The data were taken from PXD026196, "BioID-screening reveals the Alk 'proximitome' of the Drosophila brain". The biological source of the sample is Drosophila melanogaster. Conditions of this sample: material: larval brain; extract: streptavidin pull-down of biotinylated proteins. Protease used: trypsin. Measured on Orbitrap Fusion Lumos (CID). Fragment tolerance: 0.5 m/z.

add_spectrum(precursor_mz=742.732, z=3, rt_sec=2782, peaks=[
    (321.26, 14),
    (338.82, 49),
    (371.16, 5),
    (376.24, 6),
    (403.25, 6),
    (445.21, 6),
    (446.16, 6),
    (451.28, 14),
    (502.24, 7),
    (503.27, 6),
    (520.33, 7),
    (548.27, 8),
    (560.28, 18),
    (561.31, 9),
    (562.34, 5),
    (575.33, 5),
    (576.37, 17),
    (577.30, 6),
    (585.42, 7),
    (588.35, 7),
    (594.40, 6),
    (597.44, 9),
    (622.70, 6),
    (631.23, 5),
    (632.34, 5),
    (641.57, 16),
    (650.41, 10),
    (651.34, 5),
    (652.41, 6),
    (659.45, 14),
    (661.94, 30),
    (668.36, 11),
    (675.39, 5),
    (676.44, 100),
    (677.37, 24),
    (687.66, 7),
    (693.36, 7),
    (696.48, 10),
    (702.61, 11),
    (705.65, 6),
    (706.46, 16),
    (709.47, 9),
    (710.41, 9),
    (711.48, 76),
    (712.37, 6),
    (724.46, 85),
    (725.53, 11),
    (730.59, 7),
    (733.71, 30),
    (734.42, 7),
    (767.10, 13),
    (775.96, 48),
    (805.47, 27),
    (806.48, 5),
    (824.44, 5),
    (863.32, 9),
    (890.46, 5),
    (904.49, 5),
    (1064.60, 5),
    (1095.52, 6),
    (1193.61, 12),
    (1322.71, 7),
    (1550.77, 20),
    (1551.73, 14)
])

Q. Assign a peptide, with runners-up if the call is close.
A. (tmtpro)-TAVSAENSEEVEPQK(tmtpro)
Probability: 99%

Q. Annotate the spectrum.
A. 338.82 is y3(2+) | 403.25 is y4(2+) | 451.28 is y1 | 576.37 is b3 | 577.30 is b3+i | 588.35 is b9-H2O(2+) | 597.44 is b9(2+) | 659.45 is y3-NH3 | 661.94 is b10(2+) | 676.44 is y3 | 677.37 is y3+i | 702.61 is b11-H2O(2+) | 706.46 is a5 | 711.48 is b11(2+) | 734.42 is b5 | 767.10 is b12-H2O(2+) | 775.96 is b12(2+) | 805.47 is y4 | 806.48 is y4+i | 824.44 is b13(2+) | 904.49 is y5 | 1064.60 is b8 | 1193.61 is b9 | 1322.71 is b10 | 1550.77 is b12 | 1551.73 is b12+i

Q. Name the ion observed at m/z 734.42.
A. The peak at m/z 734.42 is b5: the first 5 residues (TAVSA), charge 1+.

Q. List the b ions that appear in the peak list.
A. b3, b5, b8, b9, b10, b11, b12 and b13.

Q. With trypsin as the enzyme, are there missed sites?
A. Missed sites: 0.